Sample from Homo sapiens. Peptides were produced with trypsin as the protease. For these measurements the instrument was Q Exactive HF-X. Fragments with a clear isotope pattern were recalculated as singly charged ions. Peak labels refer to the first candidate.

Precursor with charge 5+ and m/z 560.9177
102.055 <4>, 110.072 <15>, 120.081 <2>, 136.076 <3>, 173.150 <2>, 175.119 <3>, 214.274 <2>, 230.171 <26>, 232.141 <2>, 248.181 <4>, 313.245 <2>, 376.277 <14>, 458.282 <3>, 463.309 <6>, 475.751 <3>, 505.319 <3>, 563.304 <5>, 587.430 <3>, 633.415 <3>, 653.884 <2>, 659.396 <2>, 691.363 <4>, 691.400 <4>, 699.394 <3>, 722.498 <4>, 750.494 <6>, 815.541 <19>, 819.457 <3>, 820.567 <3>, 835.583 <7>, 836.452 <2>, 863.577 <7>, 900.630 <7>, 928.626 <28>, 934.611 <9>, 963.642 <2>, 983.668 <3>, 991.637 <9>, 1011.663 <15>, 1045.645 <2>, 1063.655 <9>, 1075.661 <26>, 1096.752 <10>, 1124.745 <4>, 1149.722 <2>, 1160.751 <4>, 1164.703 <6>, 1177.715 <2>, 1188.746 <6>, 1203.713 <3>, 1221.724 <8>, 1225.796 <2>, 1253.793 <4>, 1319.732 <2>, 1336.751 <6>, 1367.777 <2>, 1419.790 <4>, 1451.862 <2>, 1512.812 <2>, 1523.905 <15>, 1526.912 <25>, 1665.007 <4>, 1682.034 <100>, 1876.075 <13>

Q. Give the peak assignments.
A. [(102.055, "immonium E"), (230.171, "cleaved tag"), (376.277, "y1"), (458.282, "b2"), (463.309, "y2"), (659.396, "b7 2+"), (815.541, "b3"), (820.567, "y3"), (900.630, "a4"), (928.626, "b4"), (934.611, "y4"), (1011.663, "b5-CH4SO"), (1045.645, "y5-H2O"), (1063.655, "y5"), (1075.661, "b5"), (1124.745, "b6-CH4SO"), (1160.751, "a6"), (1164.703, "y6"), (1188.746, "b6"), (1203.713, "y7-H2O"), (1221.724, "y7"), (1253.793, "b7-CH4SO"), (1319.732, "y8-NH3"), (1336.751, "y8"), (1419.790, "y9-CH4SO")]

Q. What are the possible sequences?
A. [TMT6plex]-IDK[TMT6plex]LM[Oxidation]IEM[Oxidation]DGTENK[TMT6plex]SK[TMT6plex]
ID confidence: confident
Other candidates: none in contention